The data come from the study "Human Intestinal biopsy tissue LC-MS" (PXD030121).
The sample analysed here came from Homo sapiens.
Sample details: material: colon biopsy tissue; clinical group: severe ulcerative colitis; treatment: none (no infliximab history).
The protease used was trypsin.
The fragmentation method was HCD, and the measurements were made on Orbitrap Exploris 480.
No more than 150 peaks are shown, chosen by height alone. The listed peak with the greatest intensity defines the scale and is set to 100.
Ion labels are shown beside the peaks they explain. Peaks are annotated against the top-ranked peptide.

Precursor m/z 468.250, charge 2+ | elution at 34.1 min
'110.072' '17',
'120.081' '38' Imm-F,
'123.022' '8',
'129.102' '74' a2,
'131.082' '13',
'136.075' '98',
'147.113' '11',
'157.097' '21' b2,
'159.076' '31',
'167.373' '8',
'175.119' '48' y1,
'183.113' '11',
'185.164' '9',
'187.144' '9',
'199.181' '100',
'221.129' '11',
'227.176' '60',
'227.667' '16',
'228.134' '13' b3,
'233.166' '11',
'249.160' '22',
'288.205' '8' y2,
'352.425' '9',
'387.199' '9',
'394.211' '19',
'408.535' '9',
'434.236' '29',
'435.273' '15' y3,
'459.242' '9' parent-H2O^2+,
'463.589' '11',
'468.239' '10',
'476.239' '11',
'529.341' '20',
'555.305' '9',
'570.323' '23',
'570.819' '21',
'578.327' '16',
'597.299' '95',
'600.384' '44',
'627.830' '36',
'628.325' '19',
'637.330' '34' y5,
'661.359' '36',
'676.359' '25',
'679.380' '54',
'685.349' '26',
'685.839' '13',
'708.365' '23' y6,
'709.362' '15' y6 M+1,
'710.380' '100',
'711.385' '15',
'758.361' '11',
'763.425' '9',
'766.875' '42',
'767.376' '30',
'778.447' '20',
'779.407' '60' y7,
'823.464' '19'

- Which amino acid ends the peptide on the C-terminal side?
  The residue is arginine (R).

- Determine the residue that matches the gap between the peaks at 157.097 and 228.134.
  It works out to 71.037, which fits alanine (A) (residue mass 71.037).

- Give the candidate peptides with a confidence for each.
  GVAASDFIR (confidence 99%)